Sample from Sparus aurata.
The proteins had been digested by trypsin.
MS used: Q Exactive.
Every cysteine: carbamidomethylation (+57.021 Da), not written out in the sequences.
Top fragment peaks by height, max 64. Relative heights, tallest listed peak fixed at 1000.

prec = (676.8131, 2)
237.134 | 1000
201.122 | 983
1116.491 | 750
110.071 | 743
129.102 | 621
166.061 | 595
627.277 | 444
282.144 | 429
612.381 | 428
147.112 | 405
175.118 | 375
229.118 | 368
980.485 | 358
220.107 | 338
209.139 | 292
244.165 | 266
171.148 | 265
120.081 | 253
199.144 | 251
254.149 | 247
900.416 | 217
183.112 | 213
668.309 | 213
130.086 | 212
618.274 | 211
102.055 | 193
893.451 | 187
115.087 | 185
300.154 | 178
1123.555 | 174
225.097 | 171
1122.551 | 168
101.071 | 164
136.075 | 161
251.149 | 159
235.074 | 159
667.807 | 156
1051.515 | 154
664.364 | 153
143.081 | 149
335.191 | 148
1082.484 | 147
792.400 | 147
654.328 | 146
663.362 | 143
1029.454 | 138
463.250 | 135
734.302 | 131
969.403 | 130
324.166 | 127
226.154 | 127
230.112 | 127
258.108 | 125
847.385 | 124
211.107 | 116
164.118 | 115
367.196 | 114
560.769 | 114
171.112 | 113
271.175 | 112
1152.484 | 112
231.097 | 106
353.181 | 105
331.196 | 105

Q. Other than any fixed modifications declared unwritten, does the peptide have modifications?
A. The answer is no.

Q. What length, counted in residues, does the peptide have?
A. It contains 13 residues.

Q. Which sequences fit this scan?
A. VHSEGGFGSQGYK (confidence 0.99)

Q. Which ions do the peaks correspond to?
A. 101.071 -> Q immonium, 102.055 -> E immonium, 110.071 -> H immonium, 120.081 -> F immonium, 129.102 -> y1-H2O, 130.086 -> y1-NH3, 136.075 -> Y immonium, 147.112 -> y1, 209.139 -> a2, 237.134 -> b2, 324.166 -> b3, 367.196 -> y3, 618.274 -> y12-H2O(2+), 627.277 -> y12(2+), 667.807 -> prec-H2O(2+), 668.309 -> prec-H2O(2+) M+1, 900.416 -> y9, 969.403 -> b10-NH3, 1029.454 -> y10, 1116.491 -> y11
Probable co-eluting peptide: EVAASTESLQTSK (2+), giving 229.118 -> b2, 300.154 -> b3, 335.191 -> y3, 463.250 -> y4, 663.362 -> y6, 893.451 -> y8, 980.485 -> y9, 1051.515 -> y10, 1122.551 -> y11